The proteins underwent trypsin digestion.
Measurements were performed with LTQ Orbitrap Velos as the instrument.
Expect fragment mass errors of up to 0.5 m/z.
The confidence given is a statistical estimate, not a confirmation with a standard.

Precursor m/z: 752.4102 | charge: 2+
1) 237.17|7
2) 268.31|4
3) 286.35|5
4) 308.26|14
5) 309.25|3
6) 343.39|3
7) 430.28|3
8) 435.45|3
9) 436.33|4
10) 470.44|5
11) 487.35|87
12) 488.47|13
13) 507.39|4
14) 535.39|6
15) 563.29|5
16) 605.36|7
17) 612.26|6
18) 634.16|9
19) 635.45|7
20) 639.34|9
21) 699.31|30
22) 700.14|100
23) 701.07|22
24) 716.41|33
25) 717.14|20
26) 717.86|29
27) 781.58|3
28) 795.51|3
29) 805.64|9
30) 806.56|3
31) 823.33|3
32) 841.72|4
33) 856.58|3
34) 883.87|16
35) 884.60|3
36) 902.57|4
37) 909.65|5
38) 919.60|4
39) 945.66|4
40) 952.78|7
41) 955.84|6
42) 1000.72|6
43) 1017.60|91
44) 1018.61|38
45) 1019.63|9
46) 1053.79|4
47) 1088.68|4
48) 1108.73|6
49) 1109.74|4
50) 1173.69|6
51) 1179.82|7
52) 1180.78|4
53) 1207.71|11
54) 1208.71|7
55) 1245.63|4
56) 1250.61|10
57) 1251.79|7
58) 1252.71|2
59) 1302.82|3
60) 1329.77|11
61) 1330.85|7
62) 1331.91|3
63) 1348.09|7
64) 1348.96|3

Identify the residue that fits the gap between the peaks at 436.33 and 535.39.
The spacing of 99.06 matches valine (V), whose residue mass is 99.07.

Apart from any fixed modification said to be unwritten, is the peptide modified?
No.

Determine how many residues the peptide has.
Residue count: 14.

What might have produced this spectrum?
{"VHAAGVNRPDALQR": "99%"}

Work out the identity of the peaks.
b2: 237.17
b3: 308.26
b5: 436.33
y4: 487.35
y4 13C: 488.47
a6: 507.39
b6: 535.39
y6: 699.31
b8: 805.64
b8 13C: 806.56
b9-H2O: 884.60
b9: 902.57
b10: 1017.60
b10 13C: 1018.61
b11: 1088.68
y10-NH3: 1108.73
y10-NH3 13C: 1109.74
a12: 1173.69
b13: 1329.77
b13 13C: 1330.85

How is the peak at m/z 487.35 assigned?
m/z 487.35 is due to y4, that is, the last 4 residues (ALQR), charge 1+.

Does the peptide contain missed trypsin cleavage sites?
Zero missed sites.

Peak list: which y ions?
y4 and y6.

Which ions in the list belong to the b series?
b2, b3, b5, b6, b8, b9, b10, b11 and b13.